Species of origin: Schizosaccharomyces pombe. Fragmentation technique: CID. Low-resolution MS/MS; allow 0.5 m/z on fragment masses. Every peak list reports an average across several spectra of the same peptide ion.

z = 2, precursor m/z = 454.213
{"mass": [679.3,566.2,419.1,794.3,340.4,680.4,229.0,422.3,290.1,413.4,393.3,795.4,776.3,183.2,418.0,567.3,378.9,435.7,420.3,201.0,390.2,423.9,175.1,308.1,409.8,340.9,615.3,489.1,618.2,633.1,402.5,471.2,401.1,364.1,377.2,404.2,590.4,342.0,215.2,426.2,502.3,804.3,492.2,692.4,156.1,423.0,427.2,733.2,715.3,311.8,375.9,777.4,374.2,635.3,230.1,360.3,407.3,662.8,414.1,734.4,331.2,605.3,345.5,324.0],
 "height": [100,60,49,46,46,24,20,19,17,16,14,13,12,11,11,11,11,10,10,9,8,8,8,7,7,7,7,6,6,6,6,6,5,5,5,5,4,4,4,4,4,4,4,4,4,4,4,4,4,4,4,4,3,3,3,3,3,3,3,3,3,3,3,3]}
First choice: IDLM[+15.9949]EDR
How sure: secure
Runners-up: none found
Modifications: oxidation on M4 | Molecular formula: C36H62N10O15S | Backbone bonds with an ion: 6 of 6 | Source protein: DNA-directed RNA polymerase II subunit rpb1 (rpb1, P36594) | Species: Schizosaccharomyces pombe
Identified fragments:
y1 175.1
y2 290.1
y3 419.1
y4 566.2
y5 679.3
y5^2 340.4
y6 794.3
b2 229.0
b5 618.2
b6 733.2
y3-H2O 401.1
y6-H2O 776.3
b4-H2O 471.2
b6-H2O 715.3
a2 201.0
y3+i 420.3
y4+i 567.3
y5+i 680.4
y6-H2O+i 777.4
y6+i 795.4